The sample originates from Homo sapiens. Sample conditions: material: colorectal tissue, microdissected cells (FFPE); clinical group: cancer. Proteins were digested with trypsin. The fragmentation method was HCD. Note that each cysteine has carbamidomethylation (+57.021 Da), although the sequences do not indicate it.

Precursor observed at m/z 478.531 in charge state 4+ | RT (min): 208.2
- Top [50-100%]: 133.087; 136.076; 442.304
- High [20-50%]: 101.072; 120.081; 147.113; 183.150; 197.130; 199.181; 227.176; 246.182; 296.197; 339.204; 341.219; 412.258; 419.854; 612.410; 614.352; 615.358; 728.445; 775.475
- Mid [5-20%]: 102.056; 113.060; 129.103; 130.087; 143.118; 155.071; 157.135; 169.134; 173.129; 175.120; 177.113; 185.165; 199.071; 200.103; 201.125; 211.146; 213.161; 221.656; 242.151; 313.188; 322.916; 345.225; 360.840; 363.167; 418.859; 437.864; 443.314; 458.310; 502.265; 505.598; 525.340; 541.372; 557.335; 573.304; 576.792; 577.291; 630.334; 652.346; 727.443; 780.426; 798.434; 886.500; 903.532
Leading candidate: VLQALGSEPIQYAVPVVK (confidence 99%)
Mods: none
Calculated mass: 1910.0877 Da
Source protein: Unconventional myosin-Ic (MYO1C, O00159)
Precursor neutral mass: 1910.095 Da
Explained peaks: 147.11: y1 +K | 246.18: y2 +V | 173.13: y3++ +V | 442.30: y4 +P | 221.66: y4++ | 541.37: y5 +V | 612.41: y6 +A | 775.48: y7 +Y | 903.53: y8 +Q | 557.34: y10++ +PI | 213.16: b2 +VL | 341.22: b3 +Q | 412.26: b4 +A | 525.34: b5 +L | 798.43: b8 +GSE | 129.10: y1-H2O | 130.09: y1-NH3 | 886.50: y8-NH3 | 780.43: b8-H2O | 185.17: a2 | 242.15: int ALG | 296.20: int VPV | 313.19: int LQA | 339.20: int PIQ | 363.17: int QYA | 502.27: int PIQY | 573.30: int PIQYA | 101.07: immonium Q | 102.06: immonium E | 136.08: immonium Y